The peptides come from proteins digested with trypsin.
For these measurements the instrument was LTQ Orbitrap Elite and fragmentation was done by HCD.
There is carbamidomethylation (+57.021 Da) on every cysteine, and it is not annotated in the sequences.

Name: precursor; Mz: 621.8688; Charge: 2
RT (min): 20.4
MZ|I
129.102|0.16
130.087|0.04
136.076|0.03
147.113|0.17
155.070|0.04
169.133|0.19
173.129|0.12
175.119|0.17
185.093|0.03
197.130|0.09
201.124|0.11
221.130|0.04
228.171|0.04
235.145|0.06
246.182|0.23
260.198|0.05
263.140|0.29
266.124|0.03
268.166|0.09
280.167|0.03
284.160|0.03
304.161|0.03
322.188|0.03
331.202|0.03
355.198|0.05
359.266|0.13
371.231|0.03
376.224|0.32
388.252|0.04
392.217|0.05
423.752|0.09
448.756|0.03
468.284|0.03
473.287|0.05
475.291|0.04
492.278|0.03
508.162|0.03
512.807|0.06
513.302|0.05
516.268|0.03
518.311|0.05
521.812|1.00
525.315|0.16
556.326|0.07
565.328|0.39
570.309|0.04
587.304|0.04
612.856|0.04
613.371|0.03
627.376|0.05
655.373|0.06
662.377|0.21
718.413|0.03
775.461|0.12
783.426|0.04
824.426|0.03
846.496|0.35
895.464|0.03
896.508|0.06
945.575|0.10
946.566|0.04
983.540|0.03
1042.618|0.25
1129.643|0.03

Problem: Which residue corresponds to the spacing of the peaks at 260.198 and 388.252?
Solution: Taking the difference yields 128.054, in agreement with glutamine (Q), residue mass 128.059.

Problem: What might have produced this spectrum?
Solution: ISPVALHHQLK
Confidence in the match: firm
Competing matches: none close

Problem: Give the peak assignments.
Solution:
129.10 y1-H2O
130.09 y1-NH3
147.11 y1
169.13 int(PV-CO)
173.13 a2
185.09 int(SP)
197.13 int(PV)
201.12 b2
260.20 y2
266.12 int(HQ)
268.17 int(PVA)
280.17 b3-H2O
284.16 int(SPV)
322.19 int(ALH)
355.20 int(SPVA)
371.23 y3-NH3
388.25 y3
423.75 y7^2+
468.28 b5
473.29 y8^2+
492.28 b9^2+
513.30 y9-NH3^2+
516.27 int(LHHQ)
518.31 int(PVALH)
521.81 y9^2+
525.32 y4
556.33 y10-H2O^2+
565.33 y10^2+
655.37 int(PVALHH)
662.38 y5
775.46 y6
846.50 y7
945.58 y8
983.54 b9
1042.62 y9
1129.64 y10

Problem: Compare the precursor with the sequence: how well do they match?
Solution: By calculation the m/z is 621.8695, which means an error of -1.1 ppm.